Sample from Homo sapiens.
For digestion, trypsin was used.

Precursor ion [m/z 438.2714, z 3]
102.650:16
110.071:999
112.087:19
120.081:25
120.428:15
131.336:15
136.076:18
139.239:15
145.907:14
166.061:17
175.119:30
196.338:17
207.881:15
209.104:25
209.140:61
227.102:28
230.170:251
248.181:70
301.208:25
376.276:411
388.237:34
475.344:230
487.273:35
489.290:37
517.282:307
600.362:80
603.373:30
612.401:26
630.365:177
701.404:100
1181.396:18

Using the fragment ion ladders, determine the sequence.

The 3+ precursor ion, m/z 438.2714, has neutral mass 1311.792 Da.

y-ion ladder, read starting at the C-terminus, from H2O plus a proton (19.018):
y1 376.276: +357.258 = K(+229.16)
y2 475.344: +99.068 = V
y3 612.401: +137.057 = H
Delta (MH+ - last y): 700.40 = unidentified residues

b series | from N-terminus | start H+ (1.007):
b1 301.208: +300.201 = A with the terminal +229.16
b2 388.237: +87.029 = S
b3 517.282: +129.045 = E
b4 630.365: +113.083 = L/I
b5 701.404: +71.039 = A
Last b ion to MH+ minus water: 593.39 = unidentified residues

Matched peptide: (+229.16)-ASELAHVK(+229.16). Calculated mass: 1311.792 Da. The masses do not tell L from I, so that choice is not read from the ladders.

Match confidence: firm
Ion assignments: 376.276 y1, 475.344 y2, 612.401 y3, 301.208 b1, 388.237 b2, 517.282 b3, 630.365 b4, 701.404 b5, 489.290 a3, 209.104 AH internal, 110.071 Imm-H, 230.170 whole tag